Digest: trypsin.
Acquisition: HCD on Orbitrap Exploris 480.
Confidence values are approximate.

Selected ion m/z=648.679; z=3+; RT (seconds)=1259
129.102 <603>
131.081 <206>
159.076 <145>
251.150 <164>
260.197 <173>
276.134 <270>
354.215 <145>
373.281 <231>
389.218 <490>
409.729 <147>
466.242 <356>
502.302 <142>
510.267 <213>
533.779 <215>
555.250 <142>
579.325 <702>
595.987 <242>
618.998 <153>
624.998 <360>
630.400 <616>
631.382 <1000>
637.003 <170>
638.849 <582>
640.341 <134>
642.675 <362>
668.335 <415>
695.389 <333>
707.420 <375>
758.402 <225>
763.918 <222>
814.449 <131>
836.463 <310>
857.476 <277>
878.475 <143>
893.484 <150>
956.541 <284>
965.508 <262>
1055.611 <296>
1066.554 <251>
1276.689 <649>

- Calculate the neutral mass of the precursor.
  1943.015 Da, i.e. (m/z − 1.00728) × 3.

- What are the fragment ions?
  466.242 -> y3 +QYR, 579.325 -> y4 +I, 707.420 -> y5 +K, 354.215 -> y5++, 836.463 -> y6 +E, 965.508 -> y7 +E, 1066.554 -> y8 +T, 533.779 -> y8++, 1276.689 -> y10 +PL, 638.849 -> y10++, 695.389 -> y11++ +L, 763.918 -> y12++ +H, 814.449 -> y13++ +T, 893.484 -> y15++ +GT, 595.987 -> y15+++, 624.998 -> y16+++ +S, 159.076 -> b2 +AS, 555.250 -> b6, 668.335 -> b7 +L, 878.475 -> b9 +PL, 409.729 -> y6-H2O++, 131.081 -> a2, 640.341 -> a7, 642.675 -> precursor-H2O+++, 251.150 -> int. HL

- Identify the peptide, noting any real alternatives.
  {"ASGTTHLPLTEEKIQYR": "99%"}